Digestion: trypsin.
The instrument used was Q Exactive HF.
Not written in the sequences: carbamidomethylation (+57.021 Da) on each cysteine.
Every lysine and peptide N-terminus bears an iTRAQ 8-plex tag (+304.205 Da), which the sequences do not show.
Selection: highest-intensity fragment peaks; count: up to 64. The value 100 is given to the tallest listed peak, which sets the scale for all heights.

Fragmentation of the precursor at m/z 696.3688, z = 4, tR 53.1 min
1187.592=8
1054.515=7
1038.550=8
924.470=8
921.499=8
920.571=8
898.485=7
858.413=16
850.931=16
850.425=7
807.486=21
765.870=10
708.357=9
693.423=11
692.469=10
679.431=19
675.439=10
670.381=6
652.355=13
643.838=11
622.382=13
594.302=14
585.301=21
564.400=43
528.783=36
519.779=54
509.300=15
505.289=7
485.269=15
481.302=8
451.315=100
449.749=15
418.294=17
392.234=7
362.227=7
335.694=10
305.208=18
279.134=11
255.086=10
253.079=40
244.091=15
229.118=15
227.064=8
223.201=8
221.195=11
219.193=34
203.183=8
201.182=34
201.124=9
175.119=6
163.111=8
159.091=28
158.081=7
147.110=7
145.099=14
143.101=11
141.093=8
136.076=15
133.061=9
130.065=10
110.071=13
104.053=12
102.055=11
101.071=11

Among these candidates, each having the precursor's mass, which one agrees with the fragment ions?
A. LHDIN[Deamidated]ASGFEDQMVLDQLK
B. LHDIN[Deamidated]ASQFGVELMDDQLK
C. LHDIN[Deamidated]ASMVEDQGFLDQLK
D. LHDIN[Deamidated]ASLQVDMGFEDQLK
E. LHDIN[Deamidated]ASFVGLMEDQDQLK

The peptide is LHDIN[Deamidated]ASMVEDQGFLDQLK (C).

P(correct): 0.99
Peak labels: imm(Q) at 101.071 | imm(E) at 102.055 | imm(M) at 104.053 | imm(H) at 110.071 | internal-DI-CO at 201.124 | internal-DI at 229.118 | internal-DQ at 244.091 | b3++ at 335.694 | b4++ at 392.234 | b1 at 418.294 | b5++ at 449.749 | y1 at 451.315 | b6++ at 485.269 | b7-H2O++ at 519.779 | b7++ at 528.783 | y2 at 564.400 | b8-H2O++ at 585.301 | b8++ at 594.302 | b9++ at 643.838 | b3 at 670.381 | y3-NH3 at 675.439 | y3 at 692.469 | b10++ at 708.357 | b11++ at 765.870 | y4 at 807.486 | b13++ at 858.413 | b5 at 898.485 | y5 at 920.571 | b7-H2O at 1038.550 | b8 at 1187.592